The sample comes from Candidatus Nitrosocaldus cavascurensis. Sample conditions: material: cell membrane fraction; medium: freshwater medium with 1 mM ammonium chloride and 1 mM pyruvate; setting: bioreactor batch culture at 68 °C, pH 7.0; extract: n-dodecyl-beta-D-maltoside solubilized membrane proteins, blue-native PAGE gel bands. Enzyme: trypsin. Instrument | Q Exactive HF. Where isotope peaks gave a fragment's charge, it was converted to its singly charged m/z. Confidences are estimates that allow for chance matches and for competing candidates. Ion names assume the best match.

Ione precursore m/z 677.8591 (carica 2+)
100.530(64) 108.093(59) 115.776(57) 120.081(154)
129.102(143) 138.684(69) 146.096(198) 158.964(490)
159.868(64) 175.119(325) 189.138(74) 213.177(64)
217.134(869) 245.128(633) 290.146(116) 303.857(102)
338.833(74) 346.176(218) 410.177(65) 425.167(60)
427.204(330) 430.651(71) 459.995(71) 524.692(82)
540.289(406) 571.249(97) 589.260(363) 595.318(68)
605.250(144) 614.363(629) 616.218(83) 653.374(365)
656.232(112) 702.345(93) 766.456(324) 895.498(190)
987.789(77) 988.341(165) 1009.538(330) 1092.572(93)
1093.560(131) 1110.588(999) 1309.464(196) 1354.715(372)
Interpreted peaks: 175.119 is y1; 290.146 is y2; 427.204 is y3; 540.289 is y4; 653.374 is y5; 766.456 is y6; 895.498 is y7; 1009.538 is y8; 1110.588 is y9; 245.128 is b2; 346.176 is b3; 589.260 is b5; 702.345 is b6; 410.177 is y3-NH3; 1092.572 is y9-H2O; 1093.560 is y9-NH3; 571.249 is b5-H2O; 146.096 is a1; 217.134 is a2; 1354.715 is p; 120.081 is imm. F
Rank 1: [Delta:H(2)C(2)]-FATNELLLHDR
Reliability: 85%
Also possible: none
Mods: an acetaldehyde adduct on the N-terminus
Monoisotopic mass: 1353.7041 Da
Share of listed intensity explained: 69%
Backbone bonds with an ion: 9 of 10
From protein: Putative S-layer domain protein (NCAV_1577, A0A2K5ASX3)
Position in protein: 89-99
Organism: Candidatus Nitrosocaldus
Neutral mass: 1353.704 Da
Order not fixed by the main ion series: F1-A2